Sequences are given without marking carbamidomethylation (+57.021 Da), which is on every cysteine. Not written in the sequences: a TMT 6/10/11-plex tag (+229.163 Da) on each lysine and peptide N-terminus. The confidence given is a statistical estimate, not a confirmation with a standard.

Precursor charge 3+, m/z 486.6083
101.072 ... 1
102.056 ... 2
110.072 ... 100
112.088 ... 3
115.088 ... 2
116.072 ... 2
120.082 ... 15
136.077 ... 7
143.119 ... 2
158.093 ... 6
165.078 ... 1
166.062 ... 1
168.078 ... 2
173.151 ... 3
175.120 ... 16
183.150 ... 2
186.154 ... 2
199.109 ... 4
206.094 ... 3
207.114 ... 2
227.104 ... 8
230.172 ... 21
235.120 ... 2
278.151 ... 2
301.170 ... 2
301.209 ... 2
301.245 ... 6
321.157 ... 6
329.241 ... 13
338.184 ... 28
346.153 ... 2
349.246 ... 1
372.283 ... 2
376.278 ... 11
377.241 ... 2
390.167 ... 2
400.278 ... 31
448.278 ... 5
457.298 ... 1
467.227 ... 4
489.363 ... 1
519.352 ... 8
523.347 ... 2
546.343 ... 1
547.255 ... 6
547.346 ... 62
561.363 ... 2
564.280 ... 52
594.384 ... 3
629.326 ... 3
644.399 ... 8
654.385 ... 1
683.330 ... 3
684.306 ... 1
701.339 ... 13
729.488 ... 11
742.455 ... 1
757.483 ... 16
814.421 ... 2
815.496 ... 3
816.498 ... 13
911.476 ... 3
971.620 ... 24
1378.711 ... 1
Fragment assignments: 175.12 is y1 +R | 338.18 is y2 +Y | 467.23 is y3 +E | 564.28 is y4 +P | 701.34 is y5 +H | 814.42 is y6 +L | 911.48 is y7 +P | 329.24 is b1 +V | 400.28 is b2 +A | 547.35 is b3 +F | 644.40 is b4 +P | 757.48 is b5 +L | 158.09 is y1-NH3 | 321.16 is y2-NH3 | 547.26 is y4-NH3 | 683.33 is y5-H2O | 684.31 is y5-NH3 | 301.25 is a1 | 372.28 is a2 | 519.35 is a3 | 729.49 is a5 | 199.11 is int(PE-CO) | 227.10 is int(PE) | 235.12 is int(HP) | 390.17 is int(PEY) | 102.06 is E immonium | 110.07 is H immonium | 112.09 is R-NH3 immonium | 120.08 is F immonium | 136.08 is Y immonium | 230.17 is intact tag
Assignment: VAFPLHPEYR (prob. 0.99)
Modified residues: only the fixed ones; Chemical formula: C67[13C]4H105N16[15N]O16; Calculated monoisotopic mass: 1456.8030 Da; Precursor mass error: +0.1 ppm; Matched intensity: 81%; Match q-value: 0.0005; From protein: nitrate reductase (quinone) (narH, Q7WX71); Measured neutral mass: 1456.803 Da

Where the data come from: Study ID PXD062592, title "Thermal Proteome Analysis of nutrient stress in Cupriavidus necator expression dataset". Species of origin: Cupriavidus necator H16. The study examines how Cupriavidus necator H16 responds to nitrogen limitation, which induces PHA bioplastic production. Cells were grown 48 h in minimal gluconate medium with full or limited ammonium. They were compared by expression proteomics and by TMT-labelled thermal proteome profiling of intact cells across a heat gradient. Cells lysed in urea or heated over a 30–100 °C gradient then lysed; tryptic digestion, TMT-10plex labelling for thermal profiling; nano-LC C18, 300 min gradient; Q Exactive positive mode, top-12 DDA HCD; MaxQuant search. Proteolytic enzyme: trypsin. What were the spectra measured on? Q Exactive. Charge deconvolution was applied to those fragments whose charge was readable.